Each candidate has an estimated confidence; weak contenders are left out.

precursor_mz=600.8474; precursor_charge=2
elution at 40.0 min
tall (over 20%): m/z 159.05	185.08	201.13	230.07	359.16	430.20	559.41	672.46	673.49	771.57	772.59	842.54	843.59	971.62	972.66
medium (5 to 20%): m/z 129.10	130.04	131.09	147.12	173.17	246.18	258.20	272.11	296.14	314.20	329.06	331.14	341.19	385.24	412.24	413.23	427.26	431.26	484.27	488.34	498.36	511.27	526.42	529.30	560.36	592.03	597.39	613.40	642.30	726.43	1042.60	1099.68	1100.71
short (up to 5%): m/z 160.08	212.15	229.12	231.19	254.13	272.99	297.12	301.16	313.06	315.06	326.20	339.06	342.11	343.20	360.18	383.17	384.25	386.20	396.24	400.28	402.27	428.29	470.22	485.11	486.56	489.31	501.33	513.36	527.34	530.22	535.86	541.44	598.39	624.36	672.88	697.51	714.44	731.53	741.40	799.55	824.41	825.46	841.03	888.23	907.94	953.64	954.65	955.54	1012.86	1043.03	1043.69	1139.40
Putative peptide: TGAEAVLAELVK (very strong, 99%)
Modifications: none
Molecular formula: C53H93N13O18
Calculated monoisotopic mass: 1199.6762 Da
Precursor mass error: +3.4 ppm
Bonds covered: 10 of 11
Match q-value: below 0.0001
Protein's organism: Nitrosopumilus maritimus
Precursor neutral mass: 1199.680 Da
Ions assigned: 129.10 is y1-H2O | 131.09 is a2 | 147.12 is y1 | 159.05 is b2 | 212.15 is b3-H2O | 229.12 is y2-NH3 | 230.07 is b3 | 246.18 is y2 | 331.14 is a4 | 341.19 is b4-H2O | 359.16 is b4 | 360.18 is b4+i | 402.27 is a5 | 412.24 is b5-H2O | 430.20 is b5 | 431.26 is b5+i | 488.34 is y4 | 489.31 is y4+i | 511.27 is b6-H2O | 529.30 is b6 | 559.41 is y5 | 560.36 is y5+i | 592.03 is prec-H2O^2 | 624.36 is b7-H2O | 642.30 is b7 | 672.46 is y6 | 771.57 is y7 | 772.59 is y7+i | 824.41 is b9-H2O | 842.54 is y8 | 843.59 is y8+i | 953.64 is y9-H2O | 955.54 is b10 | 971.62 is y9 | 972.66 is y9+i | 1042.60 is y10 | 1099.68 is y11 | 1100.71 is y11+i

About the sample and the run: The sample material stems from Nitrosopumilus maritimus SCM1. Sample conditions: strain: SCM1; material: whole cells; medium: trace metal clean medium with 1 mM ammonia. Proteolysis: trypsin. Instrument | Orbitrap Fusion. The fragment scans are low resolution (about ±0.5 m/z).